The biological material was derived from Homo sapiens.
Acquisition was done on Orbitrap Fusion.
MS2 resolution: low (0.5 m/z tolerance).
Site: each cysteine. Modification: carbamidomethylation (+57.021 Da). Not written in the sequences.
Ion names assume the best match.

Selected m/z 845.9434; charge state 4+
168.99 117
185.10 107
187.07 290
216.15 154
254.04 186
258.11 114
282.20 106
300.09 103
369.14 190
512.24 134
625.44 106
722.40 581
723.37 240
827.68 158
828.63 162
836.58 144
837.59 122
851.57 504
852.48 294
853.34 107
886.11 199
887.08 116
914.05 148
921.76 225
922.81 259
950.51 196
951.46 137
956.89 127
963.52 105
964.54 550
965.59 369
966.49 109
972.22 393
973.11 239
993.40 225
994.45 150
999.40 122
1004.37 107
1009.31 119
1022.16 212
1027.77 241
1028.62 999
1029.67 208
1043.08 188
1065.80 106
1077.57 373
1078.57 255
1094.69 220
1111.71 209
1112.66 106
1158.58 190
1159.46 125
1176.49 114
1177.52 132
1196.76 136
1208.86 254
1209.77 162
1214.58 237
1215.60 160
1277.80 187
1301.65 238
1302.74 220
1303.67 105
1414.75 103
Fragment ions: y1 (185.10); y5 (512.24); y6 (625.44); y7 (722.40); y8 (851.57); y9 (964.54); y10 (1077.57); y11 (1214.58); y12 (1301.65); y13 (1414.75); y15++ (836.58); y16++ (886.11); y17++ (921.76); y18++ (972.22); y19++ (1028.62); y21++ (1158.58); y22++ (1208.86); y29+++ (1065.80); b2 (187.07); b3 (300.09); y11-H2O (1196.76); b2-H2O (168.99); b3-H2O (282.20); b4-H2O (369.14); b11-H2O (1176.49); b11-NH3 (1177.52); y7 M+1 (723.37); y8 M+1 (852.48); y9 M+1 (965.59); y10 M+1 (1078.57); y11 M+1 (1215.60); y12 M+1 (1302.74)
Rank 1: EGISQEALHTQMLTAVQEISHLIEPLANAAR[Label:13C(6)15N(4)] (confident)
Calculated monoisotopic mass: 3379.7434 Da
Explained intensity: 61%
Cleavages seen: 19 of 30
Residues the ladder does not order: E1-G2, S4-H9, Q11-M12, Q17-E18, A27-A30